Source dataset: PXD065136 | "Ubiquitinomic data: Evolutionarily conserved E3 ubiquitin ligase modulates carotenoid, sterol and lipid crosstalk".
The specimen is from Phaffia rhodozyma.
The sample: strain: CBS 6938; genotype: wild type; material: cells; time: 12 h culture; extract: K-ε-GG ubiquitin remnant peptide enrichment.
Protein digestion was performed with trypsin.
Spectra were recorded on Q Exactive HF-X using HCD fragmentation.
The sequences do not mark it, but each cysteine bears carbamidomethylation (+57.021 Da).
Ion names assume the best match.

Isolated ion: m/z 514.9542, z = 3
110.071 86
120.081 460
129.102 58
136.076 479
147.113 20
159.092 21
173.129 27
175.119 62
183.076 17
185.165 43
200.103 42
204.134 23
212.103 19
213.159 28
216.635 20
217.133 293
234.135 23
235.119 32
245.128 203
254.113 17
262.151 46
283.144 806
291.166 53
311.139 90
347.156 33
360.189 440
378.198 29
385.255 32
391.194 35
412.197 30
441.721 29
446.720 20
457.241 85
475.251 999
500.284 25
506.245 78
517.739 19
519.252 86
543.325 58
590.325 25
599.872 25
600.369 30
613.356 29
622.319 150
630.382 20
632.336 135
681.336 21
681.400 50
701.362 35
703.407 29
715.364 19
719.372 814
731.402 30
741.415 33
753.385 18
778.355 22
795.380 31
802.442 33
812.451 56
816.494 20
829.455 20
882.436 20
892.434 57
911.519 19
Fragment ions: 175.119 -> y1 +R; 262.151 -> y2 +S; 391.194 -> y3 +E; 519.252 -> y4 +Q; 632.336 -> y5 +I; 731.402 -> y6 +V; 802.442 -> y7 +A; 613.356 -> b5; 741.415 -> b6 +Q; 812.451 -> b7 +A; 911.519 -> b8 +V; 457.241 -> y8-NH3²⁺
Sequence: KIEELQAVIQESR
Confidence: high
Could also be: none in contention
Mods: none; Molecular formula: C66H115N19O23; Theoretical neutral mass: 1541.8413 Da; Error: -0.4 ppm; Share of listed intensity explained: 10%; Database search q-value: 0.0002; Observed mass: 1541.841 Da
Probable co-eluting peptide: FYPFPSSGK, charge 2, m/z 515.26; its peaks: 147.113 -> y1; 204.134 -> y2; 291.166 -> y3; 311.139 -> b2; 378.198 -> y4; 475.251 -> y5; 622.319 -> y6; 719.372 -> y7; 882.436 -> y8